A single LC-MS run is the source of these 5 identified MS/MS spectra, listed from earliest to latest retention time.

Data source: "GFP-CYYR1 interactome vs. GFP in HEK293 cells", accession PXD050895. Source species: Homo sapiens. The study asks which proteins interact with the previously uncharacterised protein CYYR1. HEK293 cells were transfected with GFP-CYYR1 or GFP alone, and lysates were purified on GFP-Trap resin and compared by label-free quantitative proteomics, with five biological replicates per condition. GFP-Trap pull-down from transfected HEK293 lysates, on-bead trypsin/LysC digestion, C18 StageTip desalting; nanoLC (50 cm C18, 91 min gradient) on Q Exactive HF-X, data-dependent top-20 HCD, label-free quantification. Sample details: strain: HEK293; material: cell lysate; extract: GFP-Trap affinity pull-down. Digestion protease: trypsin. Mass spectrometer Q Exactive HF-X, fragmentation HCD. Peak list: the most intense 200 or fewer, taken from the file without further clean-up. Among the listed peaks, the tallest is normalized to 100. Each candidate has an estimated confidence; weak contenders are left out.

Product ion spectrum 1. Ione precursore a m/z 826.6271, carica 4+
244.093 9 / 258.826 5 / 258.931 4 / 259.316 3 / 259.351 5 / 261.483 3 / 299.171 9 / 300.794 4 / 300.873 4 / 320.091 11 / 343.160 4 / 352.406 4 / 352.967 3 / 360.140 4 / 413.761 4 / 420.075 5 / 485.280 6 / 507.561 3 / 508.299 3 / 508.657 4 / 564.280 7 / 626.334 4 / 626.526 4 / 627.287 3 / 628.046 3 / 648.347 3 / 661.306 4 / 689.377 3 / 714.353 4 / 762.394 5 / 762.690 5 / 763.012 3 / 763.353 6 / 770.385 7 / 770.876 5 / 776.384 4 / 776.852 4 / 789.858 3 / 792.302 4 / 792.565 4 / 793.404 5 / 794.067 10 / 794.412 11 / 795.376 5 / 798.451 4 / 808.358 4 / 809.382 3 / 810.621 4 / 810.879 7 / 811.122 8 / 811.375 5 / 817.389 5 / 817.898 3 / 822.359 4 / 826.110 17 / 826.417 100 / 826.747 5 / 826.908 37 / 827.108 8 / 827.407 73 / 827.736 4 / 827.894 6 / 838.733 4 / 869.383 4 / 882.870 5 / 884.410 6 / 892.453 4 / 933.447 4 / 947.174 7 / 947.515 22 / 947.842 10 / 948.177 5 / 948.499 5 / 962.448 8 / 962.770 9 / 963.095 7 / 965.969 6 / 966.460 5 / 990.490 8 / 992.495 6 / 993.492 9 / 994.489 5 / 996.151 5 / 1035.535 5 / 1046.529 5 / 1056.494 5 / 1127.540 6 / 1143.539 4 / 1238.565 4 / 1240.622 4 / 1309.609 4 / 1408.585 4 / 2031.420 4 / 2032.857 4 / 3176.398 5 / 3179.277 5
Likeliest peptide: DGM(+15.99)VSFHDNPEKYNNPAMLHNIDQEMLK (probable)
Backbone bonds with an ion: 12 of 27
Precursor neutral mass: 3302.479 Da
Residues the ladder does not order: D1-M3, D8-K12, Y13-N15, P16-M18, N21-I22, Q24-K28
Identified fragments: y5+ = 648.347, y6+ = 763.353, y8+ = 990.490, y9+ = 1127.540, y9++ = 564.280, y10+ = 1240.622, y13++ = 770.385, y16++ = 965.969, y21+++ = 838.733, y22+++ = 884.410, y23+++ = 933.447, y24+++ = 962.448, b3+ = 320.091, b15++ = 882.870, prec-CH4SO++++ = 810.621, prec-NH3++++ = 822.359, NID internal = 343.160

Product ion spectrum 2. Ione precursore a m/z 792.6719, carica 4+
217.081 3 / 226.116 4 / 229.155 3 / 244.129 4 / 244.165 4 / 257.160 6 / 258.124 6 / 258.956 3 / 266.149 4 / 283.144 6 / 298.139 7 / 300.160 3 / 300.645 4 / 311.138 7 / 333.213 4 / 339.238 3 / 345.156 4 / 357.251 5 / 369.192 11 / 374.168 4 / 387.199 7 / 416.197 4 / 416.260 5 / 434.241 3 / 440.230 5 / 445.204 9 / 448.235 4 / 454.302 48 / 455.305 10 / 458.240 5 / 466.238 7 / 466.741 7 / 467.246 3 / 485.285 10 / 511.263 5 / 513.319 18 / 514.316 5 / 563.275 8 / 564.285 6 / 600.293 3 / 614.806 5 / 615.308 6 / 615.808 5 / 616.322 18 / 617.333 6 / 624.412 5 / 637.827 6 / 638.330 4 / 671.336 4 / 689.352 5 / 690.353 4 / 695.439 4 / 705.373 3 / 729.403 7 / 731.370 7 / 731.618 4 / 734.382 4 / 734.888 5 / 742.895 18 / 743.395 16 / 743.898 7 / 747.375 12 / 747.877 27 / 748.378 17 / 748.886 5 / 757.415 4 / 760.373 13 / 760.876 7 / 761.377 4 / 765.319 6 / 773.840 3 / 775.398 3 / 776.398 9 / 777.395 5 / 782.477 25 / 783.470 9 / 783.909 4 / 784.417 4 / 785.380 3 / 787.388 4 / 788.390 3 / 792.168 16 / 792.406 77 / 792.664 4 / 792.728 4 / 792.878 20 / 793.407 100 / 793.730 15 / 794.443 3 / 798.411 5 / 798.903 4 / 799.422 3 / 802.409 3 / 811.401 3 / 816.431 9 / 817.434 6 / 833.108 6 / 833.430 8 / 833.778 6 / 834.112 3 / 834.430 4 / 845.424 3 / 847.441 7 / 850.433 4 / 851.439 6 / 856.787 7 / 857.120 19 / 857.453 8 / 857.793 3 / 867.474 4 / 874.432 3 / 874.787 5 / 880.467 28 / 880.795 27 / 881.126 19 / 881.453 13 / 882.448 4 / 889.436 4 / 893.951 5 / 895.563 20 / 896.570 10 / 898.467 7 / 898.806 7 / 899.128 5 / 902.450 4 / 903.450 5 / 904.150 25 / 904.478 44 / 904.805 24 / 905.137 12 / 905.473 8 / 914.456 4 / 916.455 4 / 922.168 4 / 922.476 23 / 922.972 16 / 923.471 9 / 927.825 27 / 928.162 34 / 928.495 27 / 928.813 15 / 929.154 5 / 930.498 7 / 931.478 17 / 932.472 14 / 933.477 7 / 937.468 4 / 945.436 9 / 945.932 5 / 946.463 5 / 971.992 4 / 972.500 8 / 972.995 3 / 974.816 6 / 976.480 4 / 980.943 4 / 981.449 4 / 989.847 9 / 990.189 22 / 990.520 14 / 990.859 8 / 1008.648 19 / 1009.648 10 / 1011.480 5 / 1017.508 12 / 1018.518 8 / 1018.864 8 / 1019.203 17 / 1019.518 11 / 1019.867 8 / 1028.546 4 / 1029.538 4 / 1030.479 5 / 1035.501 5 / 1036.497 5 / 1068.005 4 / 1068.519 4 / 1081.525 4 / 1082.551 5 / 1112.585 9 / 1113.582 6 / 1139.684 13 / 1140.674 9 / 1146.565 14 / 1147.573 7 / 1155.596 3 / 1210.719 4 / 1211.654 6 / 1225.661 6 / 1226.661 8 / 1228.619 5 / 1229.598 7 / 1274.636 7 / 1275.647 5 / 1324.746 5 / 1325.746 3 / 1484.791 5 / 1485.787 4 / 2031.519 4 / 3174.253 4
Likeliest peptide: LSWAAAAGRLDLVGSSQPIKESNSLCPAGIR (confident)
Backbone bonds with an ion: 21 of 30
Precursor neutral mass: 3166.658 Da
Residues the ladder does not order: L1-S2, G8-D11, S16-Q17, P18-I19, A28-R31
Identified fragments: y4+ = 416.260, y5+ = 513.319, y5++ = 257.160, y6+ = 616.322, y7+ = 729.403, y8+ = 816.431, y9+ = 930.498, y10+ = 1017.508, y11+ = 1146.565, y12+ = 1274.636, y12++ = 637.827, y14+ = 1484.791, y14++ = 742.895, y16++ = 850.433, y17++ = 893.951, y18++ = 922.476, y18+++ = 615.308, y19++ = 971.992, y20++ = 1028.546, y24+++ = 833.108, y25+++ = 856.787, y26+++ = 880.467, y27+++ = 904.150, y28+++ = 927.825, y29+++ = 989.847, b3+ = 387.199, b4+ = 458.240, b7+ = 671.336, b11+ = 1112.585, b12+ = 1225.661, b13+ = 1324.746, b15++ = 734.888, b25+++ = 851.439, y14-NH3++ = 734.382, y15-NH3++ = 798.411, y20-H2O++ = 1019.518, y23-H2O++ = 1211.654, b3-H2O+ = 369.192, b4-H2O+ = 440.230, b5-H2O+ = 511.263, b17-H2O++ = 833.430, prec++++ = 792.664, PAG internal = 226.116, VGS internal = 244.129, PIK internal = 339.238, SWA internal = 345.156, y12++ isotope = 638.330, y14++ isotope = 743.395, y14++ 2nd isotope = 743.898, y8+ isotope = 817.434, y25+++ isotope = 857.120, y25+++ 2nd isotope = 857.453, y25+++ 3rd isotope = 857.793, y26+++ isotope = 880.795, y26+++ 2nd isotope = 881.126, y26+++ 3rd isotope = 881.453, y27+++ isotope = 904.478, y27+++ 2nd isotope = 904.805, y27+++ 3rd isotope = 905.137, y18++ isotope = 922.972, y18++ 2nd isotope = 923.471, y28+++ isotope = 928.162, y28+++ 2nd isotope = 928.495, y19++ isotope = 972.500, y19++ 2nd isotope = 972.995, y29+++ isotope = 990.189, y29+++ 2nd isotope = 990.520, y29+++ 3rd isotope = 990.859, y10+ isotope = 1018.518, b11+ isotope = 1113.582, y11+ isotope = 1147.573, b12+ isotope = 1226.661, y12+ isotope = 1275.647, b13+ isotope = 1325.746, y14+ isotope = 1485.787
Another precursor seems to contribute: ASTNAMLISAGLPPLK (2+, m/z 792.45): y3+ = 357.251, b4+ = 374.168, b5+ = 445.204, y4+ = 454.302, y7+ = 695.439, y8+ = 782.477, b8+ = 802.409, b9+ = 889.436, y9+ = 895.563, y10+ = 1008.648, y11+ = 1139.684, y12+ = 1210.719

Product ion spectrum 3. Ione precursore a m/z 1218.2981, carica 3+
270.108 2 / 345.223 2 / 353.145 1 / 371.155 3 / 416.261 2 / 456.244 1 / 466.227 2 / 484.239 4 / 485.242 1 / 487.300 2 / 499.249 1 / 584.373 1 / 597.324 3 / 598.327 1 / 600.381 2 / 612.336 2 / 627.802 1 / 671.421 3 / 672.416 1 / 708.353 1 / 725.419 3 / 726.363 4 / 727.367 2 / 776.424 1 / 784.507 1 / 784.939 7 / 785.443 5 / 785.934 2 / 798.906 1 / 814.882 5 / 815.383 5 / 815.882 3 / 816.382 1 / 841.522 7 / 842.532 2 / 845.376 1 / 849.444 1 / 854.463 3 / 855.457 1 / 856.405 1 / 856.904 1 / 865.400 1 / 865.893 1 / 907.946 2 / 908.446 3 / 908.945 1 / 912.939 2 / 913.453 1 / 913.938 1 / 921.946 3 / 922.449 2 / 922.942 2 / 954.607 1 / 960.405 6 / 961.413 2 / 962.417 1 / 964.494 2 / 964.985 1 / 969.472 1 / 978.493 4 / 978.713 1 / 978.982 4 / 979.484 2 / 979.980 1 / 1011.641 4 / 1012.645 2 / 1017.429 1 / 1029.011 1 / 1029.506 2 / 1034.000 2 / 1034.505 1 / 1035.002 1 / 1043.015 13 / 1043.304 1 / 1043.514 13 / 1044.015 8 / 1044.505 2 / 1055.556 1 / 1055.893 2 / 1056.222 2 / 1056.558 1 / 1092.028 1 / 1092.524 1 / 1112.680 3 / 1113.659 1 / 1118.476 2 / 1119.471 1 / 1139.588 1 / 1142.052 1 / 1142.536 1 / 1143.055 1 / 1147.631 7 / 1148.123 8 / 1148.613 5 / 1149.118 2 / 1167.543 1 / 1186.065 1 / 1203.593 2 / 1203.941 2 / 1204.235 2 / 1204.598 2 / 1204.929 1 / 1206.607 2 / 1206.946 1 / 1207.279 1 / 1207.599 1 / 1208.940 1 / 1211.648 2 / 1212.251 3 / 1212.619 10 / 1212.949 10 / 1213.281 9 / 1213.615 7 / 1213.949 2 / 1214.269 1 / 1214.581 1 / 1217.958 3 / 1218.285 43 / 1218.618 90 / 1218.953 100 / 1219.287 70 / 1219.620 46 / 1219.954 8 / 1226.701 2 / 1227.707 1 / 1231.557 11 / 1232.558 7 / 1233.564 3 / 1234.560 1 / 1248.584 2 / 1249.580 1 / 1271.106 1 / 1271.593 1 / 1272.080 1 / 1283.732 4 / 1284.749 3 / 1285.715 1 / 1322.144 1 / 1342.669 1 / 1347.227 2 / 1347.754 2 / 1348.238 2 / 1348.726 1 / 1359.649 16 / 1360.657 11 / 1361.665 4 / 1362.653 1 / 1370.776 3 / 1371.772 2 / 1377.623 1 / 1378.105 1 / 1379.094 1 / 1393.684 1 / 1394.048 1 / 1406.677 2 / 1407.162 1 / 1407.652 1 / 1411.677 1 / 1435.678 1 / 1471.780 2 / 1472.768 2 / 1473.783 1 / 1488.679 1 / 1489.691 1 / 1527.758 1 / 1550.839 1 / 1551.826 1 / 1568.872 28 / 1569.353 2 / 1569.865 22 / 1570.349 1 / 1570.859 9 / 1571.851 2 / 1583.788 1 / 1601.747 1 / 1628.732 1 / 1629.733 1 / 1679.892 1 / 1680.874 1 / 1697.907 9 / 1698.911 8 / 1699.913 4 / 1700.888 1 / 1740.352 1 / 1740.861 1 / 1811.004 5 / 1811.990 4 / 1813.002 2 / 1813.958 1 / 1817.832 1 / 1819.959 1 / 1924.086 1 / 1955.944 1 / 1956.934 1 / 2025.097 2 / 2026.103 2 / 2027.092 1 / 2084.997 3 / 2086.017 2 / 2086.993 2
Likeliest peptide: MIEDAERDGTLKPGDTIIEPTSGNTGIGLALAAAVR (confident)
Backbone bonds with an ion: 24 of 35
Precursor neutral mass: 3651.872 Da
Residues the ladder does not order: M1-R7, P13-D15, P20-T21, A34-R36
Identified fragments: y3+ = 345.223, y4+ = 416.261, y5+ = 487.300, y6+ = 600.381, y7+ = 671.421, y8+ = 784.507, y9+ = 841.522, y10+ = 954.607, y11+ = 1011.641, y12+ = 1112.680, y13+ = 1226.701, y14+ = 1283.732, y15+ = 1370.776, y17+ = 1568.872, y17++ = 784.939, y18+ = 1697.907, y18++ = 849.444, y19+ = 1811.004, y20+ = 1924.086, y21+ = 2025.097, y24++ = 1147.631, y25++ = 1211.648, y28++ = 1347.227, b7+ = 845.376, b8+ = 960.405, b9+ = 1017.429, b10+ = 1118.476, b11+ = 1231.557, b12+ = 1359.649, b15+ = 1628.732, b15++ = 814.882, b16++ = 865.400, b17++ = 921.946, b18+ = 1955.944, b18++ = 978.493, b19+ = 2084.997, b19++ = 1043.015, b21++ = 1142.052, b24++ = 1271.106, b27++ = 1406.677, b31++ = 1583.788, y17-H2O+ = 1550.839, y17-NH3+ = 1551.826, y17-NH3++ = 776.424, y18-H2O+ = 1679.892, y18-NH3+ = 1680.874, b16-H2O++ = 856.405, b16-NH3++ = 856.904, b17-H2O++ = 912.939, b17-NH3++ = 913.453, b18-H2O++ = 969.472, b19-H2O++ = 1034.000, prec-NH3+++ = 1212.619, PGD internal = 270.108, PGDT internal = 371.155, PGDTI internal = 484.239, PGDTII internal = 597.324, PGDTI internal isotope = 485.242, PGDTII internal isotope = 598.327, y17++ isotope = 785.443, b15++ isotope = 815.383, b15++ 2nd isotope = 815.882, b15++ 3rd isotope = 816.382, y9+ isotope = 842.532, b17++ isotope = 922.449, b17++ 2nd isotope = 922.942, b8+ isotope = 961.413, b8+ 2nd isotope = 962.417, y11+ isotope = 1012.645, b19-H2O++ isotope = 1034.505, b19-H2O++ 2nd isotope = 1035.002, b19++ isotope = 1043.514, b19++ 2nd isotope = 1044.015, b10+ isotope = 1119.471, y24++ isotope = 1148.123, prec-NH3+++ isotope = 1212.949, prec-NH3+++ 2nd isotope = 1213.281, prec-NH3+++ 3rd isotope = 1213.615, y13+ isotope = 1227.707, b11+ isotope = 1232.558, b11+ 2nd isotope = 1233.564, b11+ 3rd isotope = 1234.560, b12+ isotope = 1360.657, b12+ 2nd isotope = 1361.665, y15+ isotope = 1371.772, y17+ isotope = 1569.865, y17+ 2nd isotope = 1570.859, y17+ 3rd isotope = 1571.851, b15+ isotope = 1629.733, y18+ isotope = 1698.911, y18+ 2nd isotope = 1699.913, b18+ isotope = 1956.934, y21+ isotope = 2026.103, y21+ 2nd isotope = 2027.092, b19+ isotope = 2086.017

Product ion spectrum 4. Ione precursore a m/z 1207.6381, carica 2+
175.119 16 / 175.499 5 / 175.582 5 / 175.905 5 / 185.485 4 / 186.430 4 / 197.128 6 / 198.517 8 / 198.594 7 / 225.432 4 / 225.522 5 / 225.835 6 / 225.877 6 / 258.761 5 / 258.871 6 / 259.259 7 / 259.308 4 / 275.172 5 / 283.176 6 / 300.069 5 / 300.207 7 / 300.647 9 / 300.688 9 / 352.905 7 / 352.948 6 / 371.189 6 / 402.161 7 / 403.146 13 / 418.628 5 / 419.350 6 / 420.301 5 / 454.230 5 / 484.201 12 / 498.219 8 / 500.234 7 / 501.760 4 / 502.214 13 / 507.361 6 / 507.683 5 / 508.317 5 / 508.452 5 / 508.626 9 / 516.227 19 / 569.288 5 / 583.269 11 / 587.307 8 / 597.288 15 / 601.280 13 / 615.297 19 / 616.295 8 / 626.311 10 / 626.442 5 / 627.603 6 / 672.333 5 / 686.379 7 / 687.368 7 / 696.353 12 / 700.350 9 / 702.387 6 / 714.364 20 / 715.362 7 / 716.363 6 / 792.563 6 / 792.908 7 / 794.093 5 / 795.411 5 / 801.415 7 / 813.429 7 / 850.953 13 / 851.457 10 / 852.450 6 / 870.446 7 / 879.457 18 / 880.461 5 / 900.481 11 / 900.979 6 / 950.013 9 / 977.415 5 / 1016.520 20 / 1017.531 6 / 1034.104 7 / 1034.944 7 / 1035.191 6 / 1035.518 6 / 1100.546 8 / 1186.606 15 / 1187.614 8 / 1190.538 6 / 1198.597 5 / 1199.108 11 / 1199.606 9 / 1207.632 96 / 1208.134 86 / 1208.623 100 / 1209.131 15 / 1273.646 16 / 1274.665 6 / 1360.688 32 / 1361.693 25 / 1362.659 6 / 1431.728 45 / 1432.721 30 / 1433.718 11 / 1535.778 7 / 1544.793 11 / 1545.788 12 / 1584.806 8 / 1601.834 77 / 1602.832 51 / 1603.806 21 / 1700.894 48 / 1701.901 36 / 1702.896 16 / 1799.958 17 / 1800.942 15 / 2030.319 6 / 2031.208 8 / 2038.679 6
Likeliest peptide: ITEGDVVVGIASSGLHSNGFSLVR (probable)
Backbone bonds with an ion: 13 of 23
Precursor neutral mass: 2413.262 Da
Residues the ladder does not order: I1-T2, E3-D5, G14-L15, S17-V23
Identified fragments: y1+ = 175.119, y8+ = 879.457, y9+ = 1016.520, y11+ = 1186.606, y12+ = 1273.646, y13+ = 1360.688, y14+ = 1431.728, y15+ = 1544.793, y16+ = 1601.834, y16++ = 801.415, y17+ = 1700.894, y17++ = 850.953, y18+ = 1799.958, y18++ = 900.481, y19++ = 950.013, y22++ = 1100.546, b5+ = 516.227, b6+ = 615.297, b7+ = 714.364, b8+ = 813.429, b9+ = 870.446, b16+ = 1535.778, y13-NH3++ = 672.333, y16-NH3+ = 1584.806, y16-NH3++ = 792.908, b2-H2O+ = 197.128, b5-H2O+ = 498.219, b6-H2O+ = 597.288, b7-H2O+ = 696.353, b8-H2O+ = 795.411, prec-NH3++ = 1199.108, prec++ = 1207.632, GDVV internal = 371.189, TEGD internal = 403.146, b6+ isotope = 616.295, b7+ isotope = 715.362, y17++ isotope = 851.457, y8+ isotope = 880.461, y18++ isotope = 900.979, y9+ isotope = 1017.531, y11+ isotope = 1187.614, prec-NH3++ isotope = 1199.606, prec++ isotope = 1208.134, y13+ isotope = 1361.693, y14+ isotope = 1432.721, y14+ 2nd isotope = 1433.718, y15+ isotope = 1545.788, y16+ isotope = 1602.832, y17+ isotope = 1701.901, y17+ 2nd isotope = 1702.896

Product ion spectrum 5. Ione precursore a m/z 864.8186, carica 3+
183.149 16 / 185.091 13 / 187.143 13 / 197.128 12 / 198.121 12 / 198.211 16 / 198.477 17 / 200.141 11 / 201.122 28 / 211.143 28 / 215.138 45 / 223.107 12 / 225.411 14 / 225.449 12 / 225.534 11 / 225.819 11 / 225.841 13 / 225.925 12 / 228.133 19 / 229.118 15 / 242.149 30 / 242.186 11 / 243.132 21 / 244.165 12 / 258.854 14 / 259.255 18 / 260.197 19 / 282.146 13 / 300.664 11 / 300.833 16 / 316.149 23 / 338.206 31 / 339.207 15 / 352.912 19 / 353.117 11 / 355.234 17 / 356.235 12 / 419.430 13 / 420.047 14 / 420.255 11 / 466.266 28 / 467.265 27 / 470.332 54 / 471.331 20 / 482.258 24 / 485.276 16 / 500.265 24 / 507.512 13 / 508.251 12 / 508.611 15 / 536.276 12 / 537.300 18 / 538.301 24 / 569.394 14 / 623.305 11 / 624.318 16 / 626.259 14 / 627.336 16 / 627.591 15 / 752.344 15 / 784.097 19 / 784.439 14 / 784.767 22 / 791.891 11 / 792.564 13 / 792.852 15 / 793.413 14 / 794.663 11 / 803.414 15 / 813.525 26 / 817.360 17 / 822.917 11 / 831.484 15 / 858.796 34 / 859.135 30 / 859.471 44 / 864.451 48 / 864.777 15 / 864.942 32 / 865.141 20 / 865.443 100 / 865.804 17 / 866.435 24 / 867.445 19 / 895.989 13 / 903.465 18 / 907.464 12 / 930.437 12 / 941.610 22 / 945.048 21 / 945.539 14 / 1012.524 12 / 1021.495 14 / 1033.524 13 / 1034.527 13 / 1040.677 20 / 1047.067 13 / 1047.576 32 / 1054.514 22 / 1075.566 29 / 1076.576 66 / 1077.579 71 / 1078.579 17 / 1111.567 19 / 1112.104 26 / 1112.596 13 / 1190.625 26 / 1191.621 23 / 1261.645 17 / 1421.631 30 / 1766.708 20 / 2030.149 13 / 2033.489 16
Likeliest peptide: ELKEGFVEYTEQVVKLMVPLLK (confident)
Backbone bonds with an ion: 11 of 21
Precursor neutral mass: 2591.434 Da
Residues the ladder does not order: E1-L2, K3-E4, G5-F6, E8-V13, L16-M17, L21-K22
Identified fragments: y2+ = 260.197, y3++ = 187.143, y4+ = 470.332, y5+ = 569.394, y7+ = 813.525, y8+ = 941.610, y9+ = 1040.677, y16++ = 945.048, y18++ = 1047.067, b2+ = 243.132, b4+ = 500.265, b7+ = 803.414, b17++ = 1012.524, y2-H2O+ = 242.186, b4-H2O+ = 482.258, a2+ = 215.138, prec-H2O+++ = 858.796, prec-H2O+++ isotope = 859.135, prec-H2O+++ 2nd isotope = 859.471, y18++ isotope = 1047.576